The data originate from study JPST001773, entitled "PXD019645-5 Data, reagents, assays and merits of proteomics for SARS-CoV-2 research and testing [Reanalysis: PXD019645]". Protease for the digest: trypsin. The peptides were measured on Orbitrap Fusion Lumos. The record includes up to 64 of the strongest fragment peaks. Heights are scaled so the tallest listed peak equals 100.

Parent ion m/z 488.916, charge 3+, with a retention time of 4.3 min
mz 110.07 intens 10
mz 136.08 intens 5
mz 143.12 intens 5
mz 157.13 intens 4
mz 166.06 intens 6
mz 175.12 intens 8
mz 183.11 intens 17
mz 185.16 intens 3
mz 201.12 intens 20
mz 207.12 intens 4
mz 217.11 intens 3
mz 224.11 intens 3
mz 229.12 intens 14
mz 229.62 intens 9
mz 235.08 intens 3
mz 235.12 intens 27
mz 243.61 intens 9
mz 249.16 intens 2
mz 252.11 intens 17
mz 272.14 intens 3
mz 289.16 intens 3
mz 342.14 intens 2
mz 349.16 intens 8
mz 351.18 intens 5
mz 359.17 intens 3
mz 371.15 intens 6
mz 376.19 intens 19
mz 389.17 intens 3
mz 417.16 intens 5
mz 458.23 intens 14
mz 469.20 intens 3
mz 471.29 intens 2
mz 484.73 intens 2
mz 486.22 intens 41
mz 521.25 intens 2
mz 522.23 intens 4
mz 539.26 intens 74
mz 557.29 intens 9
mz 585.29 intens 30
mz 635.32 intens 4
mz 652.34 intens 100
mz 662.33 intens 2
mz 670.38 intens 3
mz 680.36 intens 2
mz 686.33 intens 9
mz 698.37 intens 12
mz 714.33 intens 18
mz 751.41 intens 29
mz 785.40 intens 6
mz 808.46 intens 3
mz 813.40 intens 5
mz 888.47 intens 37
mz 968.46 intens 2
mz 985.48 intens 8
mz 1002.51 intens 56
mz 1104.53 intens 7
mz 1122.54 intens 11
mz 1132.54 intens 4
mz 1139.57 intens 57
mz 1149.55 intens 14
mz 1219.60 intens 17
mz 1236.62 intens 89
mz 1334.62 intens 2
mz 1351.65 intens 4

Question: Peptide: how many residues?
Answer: It contains 12 residues.

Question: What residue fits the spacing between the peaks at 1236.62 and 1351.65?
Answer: They sit 115.03 apart, and that matches aspartate (D) (residue mass 115.03).

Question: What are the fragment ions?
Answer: 110.07 = imm(H), 136.08 = imm(Y), 175.12 = y1, 201.12 = a2, 207.12 = int PH-CO, 224.11 = int HN-CO, 229.12 = b2, 235.12 = int PH, 252.11 = int HN, 272.14 = y2-NH3, 289.16 = y2, 349.16 = int PHN, 351.18 = int NHV, 359.17 = y3-NH3, 376.19 = y3, 389.17 = int HNH, 486.22 = int PHNH, 521.25 = y4-H2O, 522.23 = y4-NH3, 539.26 = y4, 585.29 = int PHNHV, 635.32 = y5-NH3, 652.34 = y5, 686.33 = a6, 698.37 = int PHNHVL, 714.33 = b6, 751.41 = y6, 785.40 = a7, 813.40 = b7, 888.47 = y7, 985.48 = y8-NH3, 1002.51 = y8, 1122.54 = y9-NH3, 1139.57 = y9, 1219.60 = y10-NH3, 1236.62 = y10, 1334.62 = y11-NH3, 1351.65 = y11

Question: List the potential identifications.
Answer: LDPHNHVLYSNR
Chance of being right: 99%
Other candidates: nothing close

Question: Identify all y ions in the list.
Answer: y1, y2, y3, y4, y5, y6, y7, y8, y9, y10 and y11.